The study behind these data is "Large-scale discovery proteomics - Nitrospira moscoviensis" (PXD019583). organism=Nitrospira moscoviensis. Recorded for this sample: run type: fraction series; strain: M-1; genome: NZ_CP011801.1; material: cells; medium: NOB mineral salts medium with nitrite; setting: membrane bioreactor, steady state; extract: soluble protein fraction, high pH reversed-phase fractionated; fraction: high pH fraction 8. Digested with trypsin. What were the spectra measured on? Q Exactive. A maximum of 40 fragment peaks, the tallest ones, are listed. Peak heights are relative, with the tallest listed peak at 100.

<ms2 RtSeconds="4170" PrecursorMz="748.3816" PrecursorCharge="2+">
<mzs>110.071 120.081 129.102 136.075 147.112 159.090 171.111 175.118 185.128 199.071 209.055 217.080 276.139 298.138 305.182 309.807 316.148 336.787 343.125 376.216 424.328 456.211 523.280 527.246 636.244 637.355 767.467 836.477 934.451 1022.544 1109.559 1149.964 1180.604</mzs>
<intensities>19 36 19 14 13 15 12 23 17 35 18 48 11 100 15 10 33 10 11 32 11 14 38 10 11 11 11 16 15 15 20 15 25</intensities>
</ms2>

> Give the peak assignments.
y_1 +K at 147.112 | y_3 +GT at 305.182 | y_4 +A at 376.216 | y_5 +F at 523.280 | y_8 +SIL at 836.477 | y_10 +GE at 1022.544 | y_11 +S at 1109.559 | y_12 +A at 1180.604 | b_2 +DT at 217.080 | b_3 +V at 316.148 | y_1-H2O at 129.102 | b_2-H2O at 199.071 | b_3-H2O at 298.138 | b_5-H2O at 456.211 | internal-VA at 171.111 | immonium F at 120.081

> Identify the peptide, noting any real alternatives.
DTVASGESILFAGTK
Confidence: near certain